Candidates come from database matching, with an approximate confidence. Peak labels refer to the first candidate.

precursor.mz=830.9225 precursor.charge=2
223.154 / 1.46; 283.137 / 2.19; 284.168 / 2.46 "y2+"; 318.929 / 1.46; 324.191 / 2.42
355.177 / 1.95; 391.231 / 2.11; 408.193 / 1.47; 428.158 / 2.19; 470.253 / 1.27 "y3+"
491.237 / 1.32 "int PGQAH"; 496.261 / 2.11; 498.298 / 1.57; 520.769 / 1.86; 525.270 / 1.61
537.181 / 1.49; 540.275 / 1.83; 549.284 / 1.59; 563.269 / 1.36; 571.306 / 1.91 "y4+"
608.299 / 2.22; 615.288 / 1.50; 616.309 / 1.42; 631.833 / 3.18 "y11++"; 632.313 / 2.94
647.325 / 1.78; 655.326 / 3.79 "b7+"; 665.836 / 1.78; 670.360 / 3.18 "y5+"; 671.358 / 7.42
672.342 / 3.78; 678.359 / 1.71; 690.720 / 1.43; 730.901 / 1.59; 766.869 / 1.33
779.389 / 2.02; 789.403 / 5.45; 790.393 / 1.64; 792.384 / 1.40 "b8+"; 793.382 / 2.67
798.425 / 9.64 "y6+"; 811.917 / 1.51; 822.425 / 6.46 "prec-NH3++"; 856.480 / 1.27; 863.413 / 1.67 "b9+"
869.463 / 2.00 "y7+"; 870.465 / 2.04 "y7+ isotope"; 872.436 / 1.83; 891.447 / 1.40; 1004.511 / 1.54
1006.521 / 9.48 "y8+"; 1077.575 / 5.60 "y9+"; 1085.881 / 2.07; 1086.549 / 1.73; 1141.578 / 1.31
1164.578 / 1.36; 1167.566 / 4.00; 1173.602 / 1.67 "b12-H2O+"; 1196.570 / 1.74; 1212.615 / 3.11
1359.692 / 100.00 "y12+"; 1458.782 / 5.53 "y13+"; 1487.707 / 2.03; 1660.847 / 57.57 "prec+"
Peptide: CVVPGQAHAQVTWHK (prob. 99%)
PTMs: none
Molecular formula: C74H113N23O19S
Calculated mass: 1659.8304 Da
Intensity explained: 70%
Bond coverage: 11 of 14
Neutral mass: 1659.830 Da
Residues whose order the peaks leave open: C1-V2, G5-Q6, H14-K15

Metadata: The sample derives from Homo sapiens. Protease used: trypsin. For these measurements the instrument was timsTOF Pro. The peak lists were processed by MaxQuant, which moves fragments of known charge to their 1+ m/z.